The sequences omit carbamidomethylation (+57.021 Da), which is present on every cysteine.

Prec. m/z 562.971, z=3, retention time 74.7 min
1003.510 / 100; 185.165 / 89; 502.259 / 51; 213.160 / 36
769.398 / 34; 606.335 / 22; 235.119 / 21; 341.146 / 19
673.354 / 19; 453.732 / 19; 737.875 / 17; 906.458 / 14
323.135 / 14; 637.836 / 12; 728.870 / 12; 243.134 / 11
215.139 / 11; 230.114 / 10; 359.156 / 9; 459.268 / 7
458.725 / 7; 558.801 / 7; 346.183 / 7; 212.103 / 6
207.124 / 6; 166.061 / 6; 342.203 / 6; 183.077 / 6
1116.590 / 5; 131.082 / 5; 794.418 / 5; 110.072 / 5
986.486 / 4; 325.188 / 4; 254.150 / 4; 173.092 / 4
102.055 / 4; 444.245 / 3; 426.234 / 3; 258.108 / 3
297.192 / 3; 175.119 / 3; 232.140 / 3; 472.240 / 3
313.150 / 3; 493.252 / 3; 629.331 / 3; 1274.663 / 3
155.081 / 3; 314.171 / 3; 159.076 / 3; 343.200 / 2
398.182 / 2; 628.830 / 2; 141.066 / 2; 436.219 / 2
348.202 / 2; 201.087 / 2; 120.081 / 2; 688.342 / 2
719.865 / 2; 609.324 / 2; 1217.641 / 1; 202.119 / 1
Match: VLEAGTLPHYFLNGR
Estimated probability: 99%
Mods: none; Formula: C78H119N21O21; Intensity explained: 88%; Backbone bonds with an ion: 14 of 14; Protein match: Transmembrane protein 102 (TMEM102, Q8N9M5); Protein positions: 444-458
Assignments:
- imm E, 102.055
- imm H, 110.072
- imm F, 120.081
- internal-GT-CO, 131.082
- internal-GT-H2O, 141.066
- internal-GT, 159.076
- internal-EA-CO, 173.092
- y1, 175.119
- internal-EA-H2O, 183.077
- a2, 185.165
- internal-EA, 201.087
- internal-PH-CO, 207.124
- internal-AGT-H2O, 212.103
- b2, 213.160
- internal-TL, 215.139
- internal-AGT, 230.114
- y2, 232.140
- internal-PH, 235.119
- internal-LE, 243.134
- internal-EAG, 258.108
- internal-LEA, 314.171
- b3, 342.203
- internal-AGTL, 343.200
- y3, 346.183
- internal-LPH, 348.202
- internal-EAGT, 359.156
- internal-PHY, 398.182
- y7^2+, 453.732
- y4, 459.268
- y8^2+, 502.259
- y9^2+, 558.801
- y5, 606.335
- y10^2+, 609.324
- y11-H2O^2+, 628.830
- y11-H2O^2+ M+1, 629.331
- y11^2+, 637.836
- y12^2+, 673.354
- b13-NH3^2+, 719.865
- y13-H2O^2+, 728.870
- y13^2+, 737.875
- y6, 769.398
- y14^2+, 794.418
- y7, 906.458
- y8-NH3, 986.486
- y8, 1003.510
- y9, 1116.590
- y10, 1217.641
- y11, 1274.663

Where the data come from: Sampled organism(s): Homo sapiens. Sample details: material: bladder tissue; method: LC-MS/MS, Q Exactive HF. Enzyme used for proteolysis: trypsin. The fragments were produced by HCD.